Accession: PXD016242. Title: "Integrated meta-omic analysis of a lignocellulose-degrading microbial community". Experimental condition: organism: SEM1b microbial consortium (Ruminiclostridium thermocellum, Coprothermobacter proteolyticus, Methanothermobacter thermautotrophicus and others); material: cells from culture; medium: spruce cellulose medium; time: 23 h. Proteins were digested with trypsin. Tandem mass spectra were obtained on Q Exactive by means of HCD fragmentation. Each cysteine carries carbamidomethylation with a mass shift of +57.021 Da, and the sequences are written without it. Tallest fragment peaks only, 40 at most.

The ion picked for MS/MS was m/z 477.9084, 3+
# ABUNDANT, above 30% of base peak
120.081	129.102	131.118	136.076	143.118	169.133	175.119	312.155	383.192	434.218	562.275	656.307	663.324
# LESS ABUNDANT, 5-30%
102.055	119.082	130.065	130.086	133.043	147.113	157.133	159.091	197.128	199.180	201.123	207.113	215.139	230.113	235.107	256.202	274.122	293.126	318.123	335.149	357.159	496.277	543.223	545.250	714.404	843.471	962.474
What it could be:
  ICPVDAITQVCR	very strong
PTMs: only the fixed ones
Molecular formula: C59H102N18O19S2
Calculated mass: 1430.7010 Da
Share of listed intensity explained: 45%
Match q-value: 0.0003
Organism: Methanothermobacter thermautotrophicus
Precursor neutral mass: 1430.703 Da
Order taken from the database: I1-C2, P3-V4, D5-A6
Fragment matches:
133.043	imm C(cam)
175.119	y1
274.122	b2
312.155	PVD internal
318.123	y2-NH3
335.149	y2
357.159	CPV internal
383.192	PVDA internal
434.218	y3
496.277	PVDAI internal
545.250	y4-NH3
562.275	y4
656.307	b6
663.324	y5
962.474	y8